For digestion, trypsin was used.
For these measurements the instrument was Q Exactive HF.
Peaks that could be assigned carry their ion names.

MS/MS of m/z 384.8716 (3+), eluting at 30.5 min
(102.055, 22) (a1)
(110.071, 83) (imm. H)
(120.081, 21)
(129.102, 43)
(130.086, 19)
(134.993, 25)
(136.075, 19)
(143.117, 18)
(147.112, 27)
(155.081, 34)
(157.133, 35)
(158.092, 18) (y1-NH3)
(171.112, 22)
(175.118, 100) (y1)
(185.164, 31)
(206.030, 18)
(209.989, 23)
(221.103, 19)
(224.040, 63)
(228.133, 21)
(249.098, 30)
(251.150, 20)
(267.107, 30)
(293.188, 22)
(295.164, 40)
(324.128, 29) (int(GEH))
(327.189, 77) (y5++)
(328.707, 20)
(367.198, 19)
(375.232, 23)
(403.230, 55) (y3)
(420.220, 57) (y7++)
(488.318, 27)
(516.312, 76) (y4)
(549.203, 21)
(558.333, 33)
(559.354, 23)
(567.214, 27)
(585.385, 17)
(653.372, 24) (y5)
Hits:
- EALGEHILDR - 99%
Modifications: none
Theoretical neutral mass: 1151.5935 Da
Matched intensity: 41%
Backbone bonds with an ion: 5 of 9
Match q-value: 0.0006
Measured neutral mass: 1151.593 Da